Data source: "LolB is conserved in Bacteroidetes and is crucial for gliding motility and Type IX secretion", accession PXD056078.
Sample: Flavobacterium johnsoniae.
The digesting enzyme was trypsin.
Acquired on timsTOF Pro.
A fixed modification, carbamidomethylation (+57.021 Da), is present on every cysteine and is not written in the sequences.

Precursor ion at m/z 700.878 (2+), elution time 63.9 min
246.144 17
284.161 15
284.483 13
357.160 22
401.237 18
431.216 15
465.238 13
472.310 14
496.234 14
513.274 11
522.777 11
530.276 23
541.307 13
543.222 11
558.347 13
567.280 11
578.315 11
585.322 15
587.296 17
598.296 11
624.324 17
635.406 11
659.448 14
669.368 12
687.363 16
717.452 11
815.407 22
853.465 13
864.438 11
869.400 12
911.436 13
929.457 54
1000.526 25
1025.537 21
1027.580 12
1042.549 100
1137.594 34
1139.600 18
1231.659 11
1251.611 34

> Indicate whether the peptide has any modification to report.
No.

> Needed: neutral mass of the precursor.
Mass (neutral) 1399.741 Da, computed as (m/z − 1.00728) × 2.

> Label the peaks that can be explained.
y(2) +NL (246.144), y(4) +IL (472.310), y(9) (1000.526), b(4) (401.237), b(5) +E (530.276), b(6) +G (587.296), b(8) +VE (815.407), b(9) +N (929.457), b(10) +I (1042.549), y(8)-H2O (853.465), b(3)-H2O (284.161), b(9)-H2O (911.436), b(11)-H2O (1137.594)

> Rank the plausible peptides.
TSLVEGVENILNL (0.90)

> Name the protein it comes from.
Ferritin (SAMN05444388_109126, A0A1M5S586), residues 9 to 21.

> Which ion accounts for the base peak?
What appears at m/z 1042.549 is b(10), namely the first 10 residues (TSLVEGVENI), charge 1+.